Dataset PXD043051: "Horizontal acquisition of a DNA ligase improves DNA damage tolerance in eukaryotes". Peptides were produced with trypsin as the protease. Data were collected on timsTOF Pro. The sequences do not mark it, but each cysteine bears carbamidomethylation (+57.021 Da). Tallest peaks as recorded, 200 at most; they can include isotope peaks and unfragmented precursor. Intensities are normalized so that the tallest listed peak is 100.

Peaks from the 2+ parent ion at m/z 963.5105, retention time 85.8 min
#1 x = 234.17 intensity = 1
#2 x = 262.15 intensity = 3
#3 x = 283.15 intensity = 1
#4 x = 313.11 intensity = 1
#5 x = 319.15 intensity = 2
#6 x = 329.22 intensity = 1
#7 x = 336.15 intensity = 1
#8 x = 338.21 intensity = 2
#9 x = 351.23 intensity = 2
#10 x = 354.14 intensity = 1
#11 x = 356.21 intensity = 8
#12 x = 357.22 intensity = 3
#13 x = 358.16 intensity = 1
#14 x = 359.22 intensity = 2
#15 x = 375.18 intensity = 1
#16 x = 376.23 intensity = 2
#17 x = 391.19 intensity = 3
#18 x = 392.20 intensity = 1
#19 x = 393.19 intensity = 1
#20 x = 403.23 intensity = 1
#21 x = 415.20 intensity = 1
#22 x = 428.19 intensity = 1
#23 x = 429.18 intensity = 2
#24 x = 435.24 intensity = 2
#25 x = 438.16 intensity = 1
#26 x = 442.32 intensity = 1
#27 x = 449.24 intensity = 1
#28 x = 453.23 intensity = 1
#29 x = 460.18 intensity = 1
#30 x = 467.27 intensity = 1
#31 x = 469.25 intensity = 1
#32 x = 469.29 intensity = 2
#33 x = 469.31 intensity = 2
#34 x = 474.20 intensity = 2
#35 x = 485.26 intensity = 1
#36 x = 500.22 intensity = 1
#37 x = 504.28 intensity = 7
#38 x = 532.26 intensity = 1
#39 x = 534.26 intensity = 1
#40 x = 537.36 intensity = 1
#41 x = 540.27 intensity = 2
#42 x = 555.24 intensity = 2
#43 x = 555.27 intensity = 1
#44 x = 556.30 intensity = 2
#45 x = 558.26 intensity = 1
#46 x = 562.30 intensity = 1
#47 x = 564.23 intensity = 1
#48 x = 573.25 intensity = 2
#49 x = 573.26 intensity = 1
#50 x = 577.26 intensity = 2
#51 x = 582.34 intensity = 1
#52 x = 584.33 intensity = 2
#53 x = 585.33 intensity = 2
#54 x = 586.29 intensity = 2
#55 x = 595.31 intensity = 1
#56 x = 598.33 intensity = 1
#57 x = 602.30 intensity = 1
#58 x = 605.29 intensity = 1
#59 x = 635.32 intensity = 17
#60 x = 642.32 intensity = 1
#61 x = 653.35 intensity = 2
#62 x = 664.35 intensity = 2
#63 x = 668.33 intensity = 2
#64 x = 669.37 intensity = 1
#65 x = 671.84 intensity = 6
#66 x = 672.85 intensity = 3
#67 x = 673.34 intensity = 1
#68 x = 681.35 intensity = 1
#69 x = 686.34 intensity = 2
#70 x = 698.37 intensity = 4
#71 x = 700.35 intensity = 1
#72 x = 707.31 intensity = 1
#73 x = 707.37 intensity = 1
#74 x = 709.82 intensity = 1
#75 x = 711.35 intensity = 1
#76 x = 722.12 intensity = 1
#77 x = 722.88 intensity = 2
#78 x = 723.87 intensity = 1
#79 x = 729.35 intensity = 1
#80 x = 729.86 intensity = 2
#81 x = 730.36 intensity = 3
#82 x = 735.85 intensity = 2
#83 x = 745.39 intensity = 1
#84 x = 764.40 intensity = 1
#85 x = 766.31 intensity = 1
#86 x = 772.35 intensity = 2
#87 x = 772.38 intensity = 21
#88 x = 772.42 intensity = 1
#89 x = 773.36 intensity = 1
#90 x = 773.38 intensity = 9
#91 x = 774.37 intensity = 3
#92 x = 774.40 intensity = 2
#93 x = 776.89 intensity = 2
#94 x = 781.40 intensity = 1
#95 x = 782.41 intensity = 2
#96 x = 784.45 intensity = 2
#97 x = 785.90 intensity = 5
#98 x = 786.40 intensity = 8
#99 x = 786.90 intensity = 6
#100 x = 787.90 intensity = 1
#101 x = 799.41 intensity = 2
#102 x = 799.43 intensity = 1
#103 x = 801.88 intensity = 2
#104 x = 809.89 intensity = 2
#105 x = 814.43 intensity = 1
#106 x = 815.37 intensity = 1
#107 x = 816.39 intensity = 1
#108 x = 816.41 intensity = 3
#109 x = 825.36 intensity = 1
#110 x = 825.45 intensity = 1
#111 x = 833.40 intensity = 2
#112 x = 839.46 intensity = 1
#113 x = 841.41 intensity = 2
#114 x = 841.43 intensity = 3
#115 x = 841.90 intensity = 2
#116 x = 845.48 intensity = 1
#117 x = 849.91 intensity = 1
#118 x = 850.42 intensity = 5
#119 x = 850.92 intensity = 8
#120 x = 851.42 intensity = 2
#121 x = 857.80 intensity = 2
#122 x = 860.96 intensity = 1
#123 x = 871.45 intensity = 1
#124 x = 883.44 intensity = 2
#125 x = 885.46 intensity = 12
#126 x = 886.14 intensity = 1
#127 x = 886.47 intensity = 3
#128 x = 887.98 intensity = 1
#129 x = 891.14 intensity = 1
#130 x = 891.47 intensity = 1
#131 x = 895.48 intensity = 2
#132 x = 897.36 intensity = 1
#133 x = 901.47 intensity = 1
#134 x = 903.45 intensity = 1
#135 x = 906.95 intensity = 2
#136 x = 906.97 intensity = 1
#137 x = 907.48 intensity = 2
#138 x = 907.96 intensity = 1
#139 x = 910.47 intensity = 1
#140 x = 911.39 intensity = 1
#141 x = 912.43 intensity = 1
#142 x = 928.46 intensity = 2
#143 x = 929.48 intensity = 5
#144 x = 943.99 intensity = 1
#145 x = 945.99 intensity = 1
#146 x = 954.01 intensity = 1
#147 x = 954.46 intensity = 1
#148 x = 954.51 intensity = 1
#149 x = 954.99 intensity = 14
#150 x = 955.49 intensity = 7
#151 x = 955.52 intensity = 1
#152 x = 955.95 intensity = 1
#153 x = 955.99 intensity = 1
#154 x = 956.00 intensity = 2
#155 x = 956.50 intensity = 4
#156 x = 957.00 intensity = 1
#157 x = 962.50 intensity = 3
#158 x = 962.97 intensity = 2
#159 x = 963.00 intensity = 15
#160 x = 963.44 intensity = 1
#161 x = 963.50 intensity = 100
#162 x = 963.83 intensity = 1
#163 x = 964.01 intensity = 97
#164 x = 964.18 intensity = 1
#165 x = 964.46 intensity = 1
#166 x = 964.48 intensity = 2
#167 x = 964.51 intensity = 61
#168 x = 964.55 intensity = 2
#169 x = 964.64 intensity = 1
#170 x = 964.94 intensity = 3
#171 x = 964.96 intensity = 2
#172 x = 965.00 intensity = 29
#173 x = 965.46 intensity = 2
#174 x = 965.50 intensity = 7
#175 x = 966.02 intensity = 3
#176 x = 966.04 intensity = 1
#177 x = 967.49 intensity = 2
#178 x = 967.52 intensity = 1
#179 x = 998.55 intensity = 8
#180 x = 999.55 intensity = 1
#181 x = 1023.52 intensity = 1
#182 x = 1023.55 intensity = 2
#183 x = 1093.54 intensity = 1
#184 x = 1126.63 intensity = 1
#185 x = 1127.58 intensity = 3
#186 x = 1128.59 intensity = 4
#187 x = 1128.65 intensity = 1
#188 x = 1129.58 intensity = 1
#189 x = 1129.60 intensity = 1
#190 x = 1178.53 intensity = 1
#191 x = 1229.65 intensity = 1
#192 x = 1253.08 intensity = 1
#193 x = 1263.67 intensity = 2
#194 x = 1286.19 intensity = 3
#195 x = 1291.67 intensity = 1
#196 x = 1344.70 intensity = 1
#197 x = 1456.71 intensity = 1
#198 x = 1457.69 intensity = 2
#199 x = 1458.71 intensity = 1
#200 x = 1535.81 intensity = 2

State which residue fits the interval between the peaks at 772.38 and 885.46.
Observed 113.08, residue mass 113.08, matched to leucine or isoleucine (L/I).

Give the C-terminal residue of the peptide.
R = arginine.

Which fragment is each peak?
y2 +SR: 262.15
y3 +E: 391.19
y4 +L: 504.28
y5 +M: 635.32
y6 +H: 772.38
y7 +L: 885.46
y8 +L: 998.55
y9 +E: 1127.58
y11(2+) +NT: 671.84
y12 +D: 1457.69
y12(2+): 729.35
y13(2+) +I: 785.90
y14(2+) +E: 850.42
y15(2+) +L: 906.97
b3 +LLE: 356.21
b4 +I: 469.31
b5 +D: 584.33
b6 +N: 698.37
b7 +T: 799.41
b8 +E: 928.46
b11 +LLH: 1291.67
b13 +ML: 1535.81
y13-H2O(2+): 776.89
y14-H2O(2+): 841.41
b3-H2O: 338.21
b6-NH3: 681.35
b7-H2O: 781.40
b7-NH3: 782.41
b9-H2O: 1023.55
precursor-NH3(2+): 954.99
precursor(2+): 963.50
internal EID: 358.16
y6 isotope: 773.38
y13(2+) isotope: 786.40
y13(2+) 2nd isotope: 786.90
y14(2+) isotope: 850.92
y14(2+) 2nd isotope: 851.42
y7 isotope: 886.47
precursor-NH3(2+) isotope: 955.49
precursor-NH3(2+) 2nd isotope: 955.99
precursor(2+) isotope: 964.01
y8 isotope: 999.55
y9 isotope: 1128.59
y9 2nd isotope: 1129.60

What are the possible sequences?
LLEIDNTELLHMLESR (confidence 99%)

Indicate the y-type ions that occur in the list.
y2, y3, y4, y5, y6, y7, y8, y9, y11, y12, y13, y14 and y15.

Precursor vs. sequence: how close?
Calculation gives m/z 963.5037, hence an error of +7.1 ppm.